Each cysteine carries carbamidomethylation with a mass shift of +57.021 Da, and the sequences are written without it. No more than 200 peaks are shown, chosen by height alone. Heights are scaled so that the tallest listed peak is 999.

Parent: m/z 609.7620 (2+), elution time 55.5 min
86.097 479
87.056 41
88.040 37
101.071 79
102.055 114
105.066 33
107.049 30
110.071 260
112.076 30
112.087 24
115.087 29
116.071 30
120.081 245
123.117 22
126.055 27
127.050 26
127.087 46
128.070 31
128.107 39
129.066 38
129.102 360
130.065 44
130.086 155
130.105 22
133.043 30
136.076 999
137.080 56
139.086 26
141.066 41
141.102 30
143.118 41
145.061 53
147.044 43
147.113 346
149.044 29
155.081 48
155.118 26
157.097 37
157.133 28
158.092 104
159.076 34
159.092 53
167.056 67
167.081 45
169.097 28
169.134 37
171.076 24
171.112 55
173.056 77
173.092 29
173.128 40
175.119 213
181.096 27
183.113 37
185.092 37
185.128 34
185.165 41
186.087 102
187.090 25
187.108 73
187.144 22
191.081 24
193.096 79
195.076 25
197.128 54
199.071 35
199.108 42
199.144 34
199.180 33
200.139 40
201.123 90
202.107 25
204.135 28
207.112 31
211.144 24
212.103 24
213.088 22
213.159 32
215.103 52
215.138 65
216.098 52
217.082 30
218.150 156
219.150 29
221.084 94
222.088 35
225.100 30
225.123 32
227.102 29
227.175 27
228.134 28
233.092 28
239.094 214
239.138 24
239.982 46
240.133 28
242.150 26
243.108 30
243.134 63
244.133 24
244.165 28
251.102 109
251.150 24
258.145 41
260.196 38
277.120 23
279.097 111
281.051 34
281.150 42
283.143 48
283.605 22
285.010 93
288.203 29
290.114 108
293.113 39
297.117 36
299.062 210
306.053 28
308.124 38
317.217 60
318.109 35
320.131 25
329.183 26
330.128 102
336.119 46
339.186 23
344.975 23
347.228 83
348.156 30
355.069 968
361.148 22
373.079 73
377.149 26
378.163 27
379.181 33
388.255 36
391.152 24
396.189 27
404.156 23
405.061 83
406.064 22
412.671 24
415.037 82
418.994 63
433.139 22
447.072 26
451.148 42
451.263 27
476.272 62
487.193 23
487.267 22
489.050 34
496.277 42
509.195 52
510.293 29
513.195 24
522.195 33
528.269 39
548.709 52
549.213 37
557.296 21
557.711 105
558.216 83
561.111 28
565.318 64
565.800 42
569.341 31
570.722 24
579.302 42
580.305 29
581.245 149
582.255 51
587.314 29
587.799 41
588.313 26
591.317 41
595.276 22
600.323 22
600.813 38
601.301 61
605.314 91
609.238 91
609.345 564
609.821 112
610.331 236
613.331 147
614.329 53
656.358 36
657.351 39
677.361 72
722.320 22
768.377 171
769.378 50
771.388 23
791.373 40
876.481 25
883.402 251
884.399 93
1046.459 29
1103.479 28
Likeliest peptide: N(deam)GYDYEESIK
Match probability: 0.98
Theoretical neutral mass: 1217.5088 Da; Error: +0.5 ppm; Bonds covered: 9 of 9; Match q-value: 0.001; Order taken from the database: none
Identified fragments: 147.113 y1, 260.196 y2, 347.228 y3, 476.272 y4, 605.314 y5, 768.377 y6, 883.402 y7, 1046.459 y8, 1103.479 y9, 173.056 b2, 336.119 b3, 451.148 b4, 129.102 y1-H2O, 130.086 y1-NH3, 318.109 b3-H2O, 433.139 b4-H2O, 88.040 a1, 145.061 a2, 308.124 a3, 86.097 imm. L/I, 102.055 imm. E, 136.076 imm. Y, 130.105 y1-H2O+i, 137.080 imm. Y+i, 769.378 y6+i, 884.399 y7+i

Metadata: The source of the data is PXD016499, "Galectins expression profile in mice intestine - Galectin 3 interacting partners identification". organism=Mus musculus. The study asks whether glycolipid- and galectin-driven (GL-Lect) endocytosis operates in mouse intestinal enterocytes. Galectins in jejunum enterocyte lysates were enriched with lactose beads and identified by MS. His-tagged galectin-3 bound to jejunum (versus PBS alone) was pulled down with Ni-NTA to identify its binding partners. Sample conditions: strain: C57BL/6; material: jejunum enterocytes. Enzymatic digestion was performed using trypsin. Peptide fragmentation: HCD.